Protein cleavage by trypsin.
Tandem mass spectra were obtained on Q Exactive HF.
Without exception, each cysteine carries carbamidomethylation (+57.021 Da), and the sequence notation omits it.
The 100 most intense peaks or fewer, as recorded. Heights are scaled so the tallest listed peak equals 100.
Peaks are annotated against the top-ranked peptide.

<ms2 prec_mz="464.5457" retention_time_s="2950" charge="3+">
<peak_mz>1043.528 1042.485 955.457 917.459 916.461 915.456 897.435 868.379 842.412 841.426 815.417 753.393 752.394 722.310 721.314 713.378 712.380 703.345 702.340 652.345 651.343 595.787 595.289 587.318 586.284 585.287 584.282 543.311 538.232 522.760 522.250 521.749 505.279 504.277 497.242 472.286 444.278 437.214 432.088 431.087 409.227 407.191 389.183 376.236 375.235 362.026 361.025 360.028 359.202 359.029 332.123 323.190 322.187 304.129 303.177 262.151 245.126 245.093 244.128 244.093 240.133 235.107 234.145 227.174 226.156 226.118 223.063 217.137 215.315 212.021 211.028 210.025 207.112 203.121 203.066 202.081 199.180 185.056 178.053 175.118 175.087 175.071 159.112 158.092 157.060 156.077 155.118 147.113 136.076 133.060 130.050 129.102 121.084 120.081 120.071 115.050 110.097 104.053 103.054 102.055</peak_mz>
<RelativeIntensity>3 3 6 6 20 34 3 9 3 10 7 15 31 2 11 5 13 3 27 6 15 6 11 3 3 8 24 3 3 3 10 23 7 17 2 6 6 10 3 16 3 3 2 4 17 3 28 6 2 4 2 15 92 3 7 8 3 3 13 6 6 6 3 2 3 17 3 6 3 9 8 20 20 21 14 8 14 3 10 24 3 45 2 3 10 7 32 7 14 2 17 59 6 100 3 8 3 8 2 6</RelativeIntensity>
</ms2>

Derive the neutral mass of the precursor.
Subtract 1.00728 from the m/z and multiply the result by 3: 1390.615 Da.

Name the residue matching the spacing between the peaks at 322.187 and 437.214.
The gap comes to 115.027. The residue that fits is aspartate (D), residue mass 115.027.

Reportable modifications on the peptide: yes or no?
Modifications to report: none.

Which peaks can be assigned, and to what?
y1 175.118, y2 322.187, y3 437.214, y4 584.282, y5 712.380, y6 841.426, y7 955.457, y8 1042.485, y8²⁺ 521.749, y9²⁺ 595.289, b2 203.066, y1-NH3 158.092, b2-H2O 185.056, b3-H2O 332.123, a2 175.071, imm. E 102.055, imm. F 120.081, imm. F iso1 121.084, y2 iso1 323.190, y8²⁺ iso1 522.250, y4 iso1 585.287, y9²⁺ iso1 595.787, y5 iso1 713.378

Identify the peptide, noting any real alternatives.
DSFSNEKFDFR
How sure: confident
Likely co-fragmented peptide: VMDKYTFELSR/3 at m/z 463.57, with y2 262.151, y3 375.235, y4 504.277, y5 651.343, y6 752.394, y7 915.456